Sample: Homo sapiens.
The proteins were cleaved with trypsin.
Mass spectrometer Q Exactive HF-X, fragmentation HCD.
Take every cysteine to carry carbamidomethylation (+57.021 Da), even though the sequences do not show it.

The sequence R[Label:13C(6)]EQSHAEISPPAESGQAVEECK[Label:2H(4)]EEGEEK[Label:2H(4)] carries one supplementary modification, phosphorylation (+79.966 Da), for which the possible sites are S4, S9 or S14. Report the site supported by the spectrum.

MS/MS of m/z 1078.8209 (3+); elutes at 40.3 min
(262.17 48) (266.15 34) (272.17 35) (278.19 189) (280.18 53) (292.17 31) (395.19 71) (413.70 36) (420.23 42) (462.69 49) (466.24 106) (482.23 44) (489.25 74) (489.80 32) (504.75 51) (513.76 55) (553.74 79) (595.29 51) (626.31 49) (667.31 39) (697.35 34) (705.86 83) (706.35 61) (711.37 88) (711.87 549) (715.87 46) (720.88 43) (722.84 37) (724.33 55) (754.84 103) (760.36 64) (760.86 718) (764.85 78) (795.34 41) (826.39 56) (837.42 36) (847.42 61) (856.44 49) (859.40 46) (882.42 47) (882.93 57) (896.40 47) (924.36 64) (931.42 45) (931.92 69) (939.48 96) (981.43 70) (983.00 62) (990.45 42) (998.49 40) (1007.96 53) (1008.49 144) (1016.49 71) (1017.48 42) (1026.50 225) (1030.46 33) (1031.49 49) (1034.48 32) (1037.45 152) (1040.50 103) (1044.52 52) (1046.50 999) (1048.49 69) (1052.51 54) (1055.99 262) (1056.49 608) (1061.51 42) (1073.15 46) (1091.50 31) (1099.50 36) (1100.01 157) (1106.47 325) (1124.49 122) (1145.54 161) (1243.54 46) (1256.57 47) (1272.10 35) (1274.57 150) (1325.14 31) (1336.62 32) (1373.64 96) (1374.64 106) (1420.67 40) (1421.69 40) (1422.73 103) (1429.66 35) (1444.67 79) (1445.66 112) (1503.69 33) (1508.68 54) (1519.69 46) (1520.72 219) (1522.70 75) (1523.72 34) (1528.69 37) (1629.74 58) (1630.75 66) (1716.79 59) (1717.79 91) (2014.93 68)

Ion(s) b7^2 at 462.69, b7 at 924.36 and b8 at 1037.45: match for S4, no match for S9. When tested against b8 at 1037.45, y19^2 at 1055.99 and b9 at 1124.49, the placement at S4 holds and the placement at S14 does not. It sits on S4: R[Label:13C(6)]EQS[Phospho]HAEISPPAESGQAVEECK[Label:2H(4)]EEGEEK[Label:2H(4)].

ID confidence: near certain, 99%
Peaks accounted for: 1056.49 = y19^2+i | 1106.47 = b9-18 | 1055.99 = y19^2 | 1026.50 = b9-98 | 1145.54 = y9 | 1037.45 = b8 | 1274.57 = y10 | 1124.49 = b9 | 1445.66 = y12+i | 1374.64 = y11+i | 466.24 = y4 | 939.48 = b8-98 | 1373.64 = y11 | 1717.79 = y15+i | 1444.67 = y12 | 553.74 = b9-18^2 | 489.25 = b4-98 | 395.19 = internal-PPAE | 1016.49 = y8 | 931.92 = b17^2+i | 1630.75 = y14+i | 924.36 = b7 | 1716.79 = y15 | 1629.74 = y14 | 882.93 = b17-98^2+i | 826.39 = b7-98 | 724.33 = y6 | 513.76 = b9-98^2 | 280.18 = y2 | 595.29 = y5 | 626.31 = b5-98 | 462.69 = b7^2 | 856.44 = y7 | 262.17 = y2-18 | 882.42 = b17-98^2 | 1256.57 = y10-18 | 1073.15 = prec-17^3 | 931.42 = b17^2 | 482.23 = internal-PPAES | 420.23 = b3 | 795.34 = b6 | 1420.67 = b13-98 | 998.49 = y8-18 | 722.84 = y12^2 | 413.70 = b7-98^2 | 1099.50 = y20^2 | 697.35 = b6-98 | 266.15 = internal-PPA | 292.17 = b2